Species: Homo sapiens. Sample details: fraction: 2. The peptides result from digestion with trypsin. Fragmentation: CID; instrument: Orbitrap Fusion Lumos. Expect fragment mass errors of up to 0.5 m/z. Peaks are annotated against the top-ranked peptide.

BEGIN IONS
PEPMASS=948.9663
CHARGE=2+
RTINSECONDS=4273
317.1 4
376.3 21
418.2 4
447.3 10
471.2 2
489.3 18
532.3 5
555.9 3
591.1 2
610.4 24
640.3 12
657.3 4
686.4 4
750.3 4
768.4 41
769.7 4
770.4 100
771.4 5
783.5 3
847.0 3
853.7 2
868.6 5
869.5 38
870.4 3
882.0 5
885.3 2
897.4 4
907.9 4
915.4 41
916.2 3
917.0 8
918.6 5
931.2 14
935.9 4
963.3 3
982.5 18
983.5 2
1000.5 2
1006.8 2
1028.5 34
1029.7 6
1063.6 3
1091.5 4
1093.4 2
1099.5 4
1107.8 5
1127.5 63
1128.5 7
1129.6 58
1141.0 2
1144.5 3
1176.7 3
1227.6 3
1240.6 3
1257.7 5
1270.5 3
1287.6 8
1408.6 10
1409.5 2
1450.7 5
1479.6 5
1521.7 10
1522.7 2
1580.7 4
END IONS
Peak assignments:
y1+ +K[TMT6plex]: 376.3
y2+ +A: 447.3
y3+ +Y: 610.4
y4+ +C[Carbamidomethyl]: 770.4
y5+ +V: 869.5
y6+ +L: 982.5
y7+ +M[Oxidation]: 1129.6
y8+ +Q: 1257.7
y9+ +C[Trioxidation]: 1408.6
y11+ +TA: 1580.7
b1+ +[TMT6plex]-S: 317.1
b2+ +T: 418.2
b3+ +A: 489.3
b4+ +C[Trioxidation]: 640.3
b5+ +Q: 768.4
b6+ +M[Oxidation]: 915.4
b7+ +L: 1028.5
b8+ +V: 1127.5
b9+ +C[Carbamidomethyl]: 1287.6
b10+ +Y: 1450.7
b11+ +A: 1521.7
y8-NH3+: 1240.6
b3-H2O+: 471.2
b5-H2O+: 750.3
b6-H2O+: 897.4
b9-NH3+: 1270.5
a7+: 1000.5
y4+ isotope: 771.4
y5+ isotope: 870.4
b6+ isotope: 916.2
y6+ isotope: 983.5
b8+ isotope: 1128.5
y9+ isotope: 1409.5
b11+ isotope: 1522.7
Candidate sequences:
- [TMT6plex]-STAC[Trioxidation]QM[Oxidation]LVC[Carbamidomethyl]YAK[TMT6plex] (prob. 0.90)
Modified residues: a TMT 6/10/11-plex tag on the N-terminus, trioxidation on C4, oxidation on M6, carbamidomethylation on C9 and a TMT 6/10/11-plex tag on K12; Formula: C73[13C]8H135N17[15N]2O26S3; Calculated monoisotopic mass: 1895.9197 Da; Precursor error: -0.9 ppm; Share of listed intensity explained: 83%; Bond coverage: 11 of 11; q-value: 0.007; Protein match: Importin-5 (IPO5, O00410); Residues: 679-690; Protein's organism: Homo sapiens; Observed mass: 1895.918 Da